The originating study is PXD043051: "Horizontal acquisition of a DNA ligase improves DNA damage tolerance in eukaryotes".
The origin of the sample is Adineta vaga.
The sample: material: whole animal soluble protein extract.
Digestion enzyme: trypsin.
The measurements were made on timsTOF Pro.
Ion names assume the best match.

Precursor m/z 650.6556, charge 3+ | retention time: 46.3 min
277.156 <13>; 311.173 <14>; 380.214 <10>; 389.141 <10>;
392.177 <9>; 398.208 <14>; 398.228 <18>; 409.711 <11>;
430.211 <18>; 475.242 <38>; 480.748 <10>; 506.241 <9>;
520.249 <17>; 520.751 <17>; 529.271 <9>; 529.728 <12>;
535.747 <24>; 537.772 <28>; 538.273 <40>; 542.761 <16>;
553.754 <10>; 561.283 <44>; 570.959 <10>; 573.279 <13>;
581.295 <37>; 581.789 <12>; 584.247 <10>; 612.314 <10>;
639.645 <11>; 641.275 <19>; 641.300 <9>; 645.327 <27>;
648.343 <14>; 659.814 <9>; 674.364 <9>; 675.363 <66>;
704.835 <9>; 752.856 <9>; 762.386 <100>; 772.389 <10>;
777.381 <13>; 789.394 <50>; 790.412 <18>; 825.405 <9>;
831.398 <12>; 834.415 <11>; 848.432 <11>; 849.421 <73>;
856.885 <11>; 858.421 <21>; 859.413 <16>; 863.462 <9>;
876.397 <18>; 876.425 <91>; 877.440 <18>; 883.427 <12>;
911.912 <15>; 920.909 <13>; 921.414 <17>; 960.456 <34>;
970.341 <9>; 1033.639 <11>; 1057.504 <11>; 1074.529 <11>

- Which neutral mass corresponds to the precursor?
  Subtract 1.00728 from the m/z and multiply the result by 3: 1948.945 Da.

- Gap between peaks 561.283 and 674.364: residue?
  For a gap of 113.081, the match is leucine or isoleucine (L/I), with residue mass 113.084.

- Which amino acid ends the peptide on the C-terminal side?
  R = arginine.

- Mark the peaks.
  277.156 (internal LY); 380.214 (b3-H2O); 475.242 (y3); 537.772 (y9²⁺); 542.761 (b9-NH3²⁺); 561.283 (b4); 581.295 (y10²⁺); 674.364 (b5); 675.363 (y5); 762.386 (y6); 789.394 (b6); 848.432 (a7); 849.421 (y7); 858.421 (b7-H2O); 876.425 (b7); 960.456 (y8-NH3); 1057.504 (y9-NH3); 1074.529 (y9)

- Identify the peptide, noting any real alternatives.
  HFLYLDSPQSSSLYHR (99%)

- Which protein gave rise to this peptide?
  Alpha-mannosidase (EDS130_LOCUS37598, A0A814XB42, Adineta ricciae), residues 832 to 847.

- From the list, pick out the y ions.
  y3, y5, y6, y7, y9 and y10.

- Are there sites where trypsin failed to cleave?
  Missed sites: 0.